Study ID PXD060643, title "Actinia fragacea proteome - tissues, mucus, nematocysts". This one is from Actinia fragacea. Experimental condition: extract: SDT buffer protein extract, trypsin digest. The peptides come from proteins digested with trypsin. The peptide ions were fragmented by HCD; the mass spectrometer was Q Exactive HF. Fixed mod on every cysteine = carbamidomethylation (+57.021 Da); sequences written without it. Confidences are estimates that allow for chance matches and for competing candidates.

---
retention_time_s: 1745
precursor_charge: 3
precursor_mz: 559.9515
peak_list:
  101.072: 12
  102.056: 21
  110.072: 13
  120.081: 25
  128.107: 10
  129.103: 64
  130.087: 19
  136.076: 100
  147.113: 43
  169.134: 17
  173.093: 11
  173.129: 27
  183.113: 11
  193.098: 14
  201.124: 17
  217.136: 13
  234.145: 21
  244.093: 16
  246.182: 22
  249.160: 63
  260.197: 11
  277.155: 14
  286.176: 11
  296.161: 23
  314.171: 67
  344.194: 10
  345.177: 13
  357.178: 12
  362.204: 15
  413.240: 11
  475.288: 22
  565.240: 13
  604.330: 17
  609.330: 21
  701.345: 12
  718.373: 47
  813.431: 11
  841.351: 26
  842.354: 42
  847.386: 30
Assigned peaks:
  147.11 y1 +K
  234.15 y2 +S
  362.20 y3 +Q
  475.29 y4 +L
  604.33 y5 +E
  718.37 y6 +N
  847.39 b7
  129.10 y1-H2O
  130.09 y1-NH3
  344.19 y3-H2O
  345.18 y3-NH3
  173.09 y3-NH3^2
  701.35 y6-NH3
  296.16 int EAL-H2O
  314.17 int EAL
  357.18 int LNE
  101.07 Imm-Q
  102.06 Imm-E
Best hit: IKEM[Oxidation]EEALNELQSK (0.99)
Mods: oxidation on M4
Mass error: +2.1 ppm
From protein: Major antigen-like (LOC116302485, A0A6P8ILG1)
Observed mass: 1676.833 Da
Residues whose order the peaks leave open: I1-A7